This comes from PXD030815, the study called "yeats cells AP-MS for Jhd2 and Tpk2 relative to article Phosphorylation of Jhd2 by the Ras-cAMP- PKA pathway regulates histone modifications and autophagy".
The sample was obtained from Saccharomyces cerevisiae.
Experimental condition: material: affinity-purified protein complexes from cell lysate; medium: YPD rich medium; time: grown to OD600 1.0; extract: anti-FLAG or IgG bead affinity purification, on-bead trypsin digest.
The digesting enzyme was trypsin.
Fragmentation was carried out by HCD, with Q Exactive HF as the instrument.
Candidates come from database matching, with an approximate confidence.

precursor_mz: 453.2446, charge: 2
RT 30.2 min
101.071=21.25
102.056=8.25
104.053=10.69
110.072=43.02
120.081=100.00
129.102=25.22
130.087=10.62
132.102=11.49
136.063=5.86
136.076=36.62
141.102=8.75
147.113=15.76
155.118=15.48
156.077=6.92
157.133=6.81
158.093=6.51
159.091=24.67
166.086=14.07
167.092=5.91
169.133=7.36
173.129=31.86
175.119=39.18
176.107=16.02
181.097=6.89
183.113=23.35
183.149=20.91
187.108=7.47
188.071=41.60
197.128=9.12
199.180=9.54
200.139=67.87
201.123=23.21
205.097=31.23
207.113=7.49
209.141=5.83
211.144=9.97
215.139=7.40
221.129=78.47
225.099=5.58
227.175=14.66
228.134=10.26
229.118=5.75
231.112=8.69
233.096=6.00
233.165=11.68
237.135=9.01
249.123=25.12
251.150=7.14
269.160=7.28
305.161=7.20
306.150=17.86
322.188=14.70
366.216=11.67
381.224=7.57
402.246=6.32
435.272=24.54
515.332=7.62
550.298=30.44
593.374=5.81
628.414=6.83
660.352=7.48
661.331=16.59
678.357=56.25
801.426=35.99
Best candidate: NLQDIFR
Conf.: 0.99
Next best: none found
Mods: none | Molecular formula: C40H64N12O12 | Error: -2.2 ppm | Bonds covered: 5 of 6 | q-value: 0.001 | Protein: Oxaloacetate tautomerase FMP41, mitochondrial (FMP41, P53889) | Species: Saccharomyces cerevisiae
Peaks accounted for:
101.071=21.25 Imm-Q
102.056=8.25 ?
104.053=10.69 ?
110.072=43.02 ?
120.081=100.00 Imm-F
129.102=25.22 ?
130.087=10.62 ?
132.102=11.49 ?
136.063=5.86 ?
136.076=36.62 ?
141.102=8.75 ?
147.113=15.76 ?
155.118=15.48 ?
156.077=6.92 ?
157.133=6.81 ?
158.093=6.51 y1-NH3
159.091=24.67 ?
166.086=14.07 ?
167.092=5.91 ?
169.133=7.36 ?
173.129=31.86 ?
175.119=39.18 y1
176.107=16.02 ?
181.097=6.89 ?
183.113=23.35 ?
183.149=20.91 ?
187.108=7.47 ?
188.071=41.60 ?
197.128=9.12 ?
199.180=9.54 ?
200.139=67.87 a2
201.123=23.21 ?
205.097=31.23 ?
207.113=7.49 ?
209.141=5.83 ?
211.144=9.97 ?
215.139=7.40 ?
221.129=78.47 ?
225.099=5.58 ?
227.175=14.66 ?
228.134=10.26 b2
229.118=5.75 ?
231.112=8.69 ?
233.096=6.00 ?
233.165=11.68 ?
237.135=9.01 ?
249.123=25.12 ?
251.150=7.14 ?
269.160=7.28 ?
305.161=7.20 y2-NH3
306.150=17.86 ?
322.188=14.70 y2
366.216=11.67 ?
381.224=7.57 ?
402.246=6.32 ?
435.272=24.54 y3
515.332=7.62 ?
550.298=30.44 y4
593.374=5.81 ?
628.414=6.83 ?
660.352=7.48 y5-H2O
661.331=16.59 y5-NH3
678.357=56.25 y5
801.426=35.99 ?